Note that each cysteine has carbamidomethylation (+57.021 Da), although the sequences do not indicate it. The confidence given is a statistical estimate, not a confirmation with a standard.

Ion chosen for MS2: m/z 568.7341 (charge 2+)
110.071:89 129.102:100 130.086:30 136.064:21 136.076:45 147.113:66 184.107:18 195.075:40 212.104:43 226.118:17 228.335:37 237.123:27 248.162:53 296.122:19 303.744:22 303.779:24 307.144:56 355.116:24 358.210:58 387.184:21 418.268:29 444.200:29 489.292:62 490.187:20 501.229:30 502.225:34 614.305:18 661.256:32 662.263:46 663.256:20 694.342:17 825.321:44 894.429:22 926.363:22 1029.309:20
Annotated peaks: 129.10 y1-H2O; 110.07 immonium H; 147.11 y1; 307.14 y2; 136.08 immonium Y; 212.10 b2; 195.08 b2-NH3; 661.26 y5; 501.23 y4; 130.09 y1-NH3; 444.20 y3; 296.12 b3-NH3; 184.11 a2
Top hit: NPTYCGHCK (very high)
Mods: only the fixed ones; Cleavages seen: 6 of 8; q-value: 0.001; Protein match: Protein kinase C, eye isozyme (inaC, P13677); Measured neutral mass: 1135.454 Da

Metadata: The sample was prepared from Drosophila melanogaster. Recorded for this sample: extract: affinity pull-down. Proteolysis was carried out with trypsin. Precursors were fragmented using HCD; instrument: Q Exactive.